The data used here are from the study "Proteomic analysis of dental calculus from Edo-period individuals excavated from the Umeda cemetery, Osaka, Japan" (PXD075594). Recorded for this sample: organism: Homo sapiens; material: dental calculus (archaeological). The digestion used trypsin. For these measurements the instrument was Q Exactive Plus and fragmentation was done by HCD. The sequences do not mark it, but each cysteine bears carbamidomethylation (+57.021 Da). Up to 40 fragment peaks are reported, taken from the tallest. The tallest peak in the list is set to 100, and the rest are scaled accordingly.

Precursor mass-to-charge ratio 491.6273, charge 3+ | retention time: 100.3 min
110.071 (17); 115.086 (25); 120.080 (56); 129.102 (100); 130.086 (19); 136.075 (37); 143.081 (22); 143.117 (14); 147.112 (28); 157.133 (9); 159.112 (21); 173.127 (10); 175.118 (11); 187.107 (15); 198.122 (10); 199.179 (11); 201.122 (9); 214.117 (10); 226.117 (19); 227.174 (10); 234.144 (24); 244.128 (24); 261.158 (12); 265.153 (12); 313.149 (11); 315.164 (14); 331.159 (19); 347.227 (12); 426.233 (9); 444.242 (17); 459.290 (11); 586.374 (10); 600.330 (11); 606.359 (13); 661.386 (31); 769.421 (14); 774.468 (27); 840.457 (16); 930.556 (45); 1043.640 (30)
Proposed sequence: VSDKLGVISNLLSK, probability 99%
Modifications: none
Formula: C65H117N17O21
Calculated monoisotopic mass: 1471.8610 Da
Mass error: -0.6 ppm
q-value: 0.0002
Ion assignments: 129.102 (y_1-H2O); 130.086 (y_1-NH3); 147.112 (y_1); 159.112 (a_2); 187.107 (b_2); 234.144 (y_2); 313.149 (internal SDK-H2O); 315.164 (internal ISN); 331.159 (internal SDK); 347.227 (y_3); 444.242 (internal SDKL); 586.374 (y_11²⁺); 600.330 (b_6); 661.386 (y_6); 774.468 (y_7); 930.556 (y_9); 1043.640 (y_10)